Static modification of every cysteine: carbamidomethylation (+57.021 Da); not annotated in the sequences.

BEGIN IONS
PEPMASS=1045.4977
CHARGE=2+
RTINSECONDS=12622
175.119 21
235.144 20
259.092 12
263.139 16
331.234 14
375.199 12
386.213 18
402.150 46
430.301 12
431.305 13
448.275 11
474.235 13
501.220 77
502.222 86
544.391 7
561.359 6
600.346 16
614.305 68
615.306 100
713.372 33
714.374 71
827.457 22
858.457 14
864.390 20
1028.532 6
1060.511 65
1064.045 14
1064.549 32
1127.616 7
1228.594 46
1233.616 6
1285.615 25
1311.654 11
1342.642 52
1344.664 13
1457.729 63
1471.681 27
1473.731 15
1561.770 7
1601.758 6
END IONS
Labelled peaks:
175.119 y1
375.199 y3
864.390 y7
1060.511 y9
1228.594 y11
1285.615 y12
1342.642 y13
1471.681 y14
263.139 b2
235.144 a2
Plausible peptides: {"YVLNEEGGPAPVCSLEAER": "99%"}
Elemental formula: C89H140N24O32S
Theoretical neutral mass: 2088.9786 Da
Error: +1.1 ppm
Intensity explained: 27%
Taxon: Homo sapiens
Stretches of unproven order: Y1-V2, L3-E5, P9-A10, P11-V12, C13-E16, A17-E18

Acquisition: Source organism: Homo sapiens. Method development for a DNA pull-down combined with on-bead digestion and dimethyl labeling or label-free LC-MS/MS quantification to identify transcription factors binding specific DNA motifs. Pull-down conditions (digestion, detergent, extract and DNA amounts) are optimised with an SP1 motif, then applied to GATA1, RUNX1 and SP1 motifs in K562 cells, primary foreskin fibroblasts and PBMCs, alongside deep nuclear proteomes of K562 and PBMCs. Recorded for this sample: material: peripheral blood mononuclear cell nuclear extract; treatment: none (nuclear proteome); extract: nuclear extract, FASP digest; method: label-free, SAX fractionation; fraction: SAX pH 11. Spectra were acquired by HCD fragmentation.